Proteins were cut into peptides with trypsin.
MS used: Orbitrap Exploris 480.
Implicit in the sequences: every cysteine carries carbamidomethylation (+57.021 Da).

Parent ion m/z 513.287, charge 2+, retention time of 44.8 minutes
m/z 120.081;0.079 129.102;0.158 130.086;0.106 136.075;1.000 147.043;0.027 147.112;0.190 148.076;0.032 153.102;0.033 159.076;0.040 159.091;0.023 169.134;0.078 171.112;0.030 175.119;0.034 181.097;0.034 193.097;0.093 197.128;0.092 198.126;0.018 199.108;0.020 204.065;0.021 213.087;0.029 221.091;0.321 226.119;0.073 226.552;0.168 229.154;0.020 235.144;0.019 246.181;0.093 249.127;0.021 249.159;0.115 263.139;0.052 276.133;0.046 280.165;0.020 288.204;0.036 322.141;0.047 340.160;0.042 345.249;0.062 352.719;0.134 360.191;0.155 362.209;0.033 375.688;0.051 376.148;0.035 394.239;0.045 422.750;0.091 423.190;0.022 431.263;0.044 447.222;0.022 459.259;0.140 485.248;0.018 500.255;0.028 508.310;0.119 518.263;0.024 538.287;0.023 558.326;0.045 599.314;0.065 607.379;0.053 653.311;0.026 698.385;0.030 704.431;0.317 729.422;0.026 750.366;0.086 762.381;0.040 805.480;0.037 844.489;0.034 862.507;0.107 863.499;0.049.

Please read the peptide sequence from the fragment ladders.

The 2+ precursor at m/z 513.287 corresponds to a neutral mass of 1024.559 Da.

The y ions, taken from the C-terminus, build up from water plus a proton (19.018):
y1 147.112: +128.094 = K
y2 246.181: +99.069 = V
y3 345.249: +99.068 = V
y4 508.310: +163.061 = Y
y5 607.379: +99.069 = V
y6 704.431: +97.052 = P
y7 805.480: +101.049 = T
y8 862.507: +57.027 = G
Step from the final y ion to the whole peptide (MH+): 163.06 = Y

From the N-terminus, the b series, with one proton (1.007) as its origin:
b2 221.091: +220.084 = a gap that may be G + Y (this step gives no order)
b3 322.141: +101.050 = T
b5 518.263: +196.122 = a gap that may be P + V (this step gives no order)

The matching sequence is YGTPVYVVK, which has a calculated mass of 1024.559 Da.

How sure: confident
Interpreted peaks: y1 (147.112), y2 (246.181), y3 (345.249), y4 (508.310), y5 (607.379), y6 (704.431), y6++ (352.719), y7 (805.480), y8 (862.507), b2 (221.091), b3 (322.141), b5 (518.263), y1-H2O (129.102), y1-NH3 (130.086), y2-NH3 (229.154), y7-H2O++ (394.239), y8-H2O (844.489), y8-H2O++ (422.750), b7-H2O (762.381), a2 (193.097), int(GT) (159.076), int(PV-CO) (169.134), int(TP-CO) (171.112), int(TP-H2O) (181.097), int(PV) (197.128), int(TP) (199.108), int(VY-CO) (235.144), int(VY) (263.139), int(PVY) (360.191), int(VYV) (362.209), int(PVYV) (459.259), int(PVYVV) (558.326), Y immonium (136.075)